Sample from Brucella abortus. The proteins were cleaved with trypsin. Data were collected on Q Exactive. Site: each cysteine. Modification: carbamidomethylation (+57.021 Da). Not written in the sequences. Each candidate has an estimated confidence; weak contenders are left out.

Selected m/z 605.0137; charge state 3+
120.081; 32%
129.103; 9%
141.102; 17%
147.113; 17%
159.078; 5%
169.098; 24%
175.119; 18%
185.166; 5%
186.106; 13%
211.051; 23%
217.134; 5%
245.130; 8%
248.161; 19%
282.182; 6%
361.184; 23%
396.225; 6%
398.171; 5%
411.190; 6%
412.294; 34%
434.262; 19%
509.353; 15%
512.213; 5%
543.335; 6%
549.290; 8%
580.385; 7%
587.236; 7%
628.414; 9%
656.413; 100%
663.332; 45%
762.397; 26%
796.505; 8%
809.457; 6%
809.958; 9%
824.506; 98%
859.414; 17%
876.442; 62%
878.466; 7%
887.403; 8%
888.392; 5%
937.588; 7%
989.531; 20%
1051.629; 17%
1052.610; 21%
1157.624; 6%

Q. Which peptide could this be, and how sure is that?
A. KGLLPFPAINVNDSVTK (0.99)

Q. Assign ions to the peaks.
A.
120.081 immonium F
129.103 y1-18
141.102 b3-18^2
147.113 y1
169.098 b2-17
217.134 internal PF-28
245.130 internal PF
248.161 y2
282.182 b3-17
396.225 internal PAIN
412.294 b4
434.262 y4
509.353 b5
549.290 y5
656.413 b6
663.332 y6
762.397 y7
796.505 a8
824.506 b8
859.414 y8-17
876.442 y8
937.588 b9
989.531 y9
1051.629 b10
1157.624 y11

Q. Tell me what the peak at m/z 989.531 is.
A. m/z: 989.531 | Ion: y9 | Description: the last 9 residues (INVNDSVTK), charge 1+

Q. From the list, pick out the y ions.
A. y1, y2, y4, y5, y6, y7, y8, y9 and y11.

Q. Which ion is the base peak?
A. m/z 656.413, ion b6, the first 6 residues (KGLLPF), charge 1+.